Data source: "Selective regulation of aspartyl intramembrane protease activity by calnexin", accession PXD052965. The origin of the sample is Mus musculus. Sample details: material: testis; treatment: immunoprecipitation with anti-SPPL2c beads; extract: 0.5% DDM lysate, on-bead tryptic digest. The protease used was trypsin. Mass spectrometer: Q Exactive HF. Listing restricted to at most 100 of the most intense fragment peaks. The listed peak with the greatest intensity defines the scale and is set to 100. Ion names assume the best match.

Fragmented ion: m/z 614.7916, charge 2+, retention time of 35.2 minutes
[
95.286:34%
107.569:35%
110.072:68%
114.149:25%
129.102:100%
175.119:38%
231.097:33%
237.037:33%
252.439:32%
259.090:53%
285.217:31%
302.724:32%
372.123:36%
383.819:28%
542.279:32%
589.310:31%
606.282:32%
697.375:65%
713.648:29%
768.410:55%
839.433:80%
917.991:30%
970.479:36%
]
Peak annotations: 839.43: y8, 110.07: imm(H), 697.38: y6, 768.41: y7, 259.09: b2, 175.12: y1, 970.48: y9, 372.12: b3-H2O, 231.10: a2, 606.28: precursor-NH3 2+
Best hit: EEMAASVHAQR
Conf.: 99%
Modifications: none | Formula: C49H81N17O18S | Explained intensity: 51% | Taxon: Mus musculus | Observed mass: 1227.569 Da | Stretches of unproven order: S6-Q10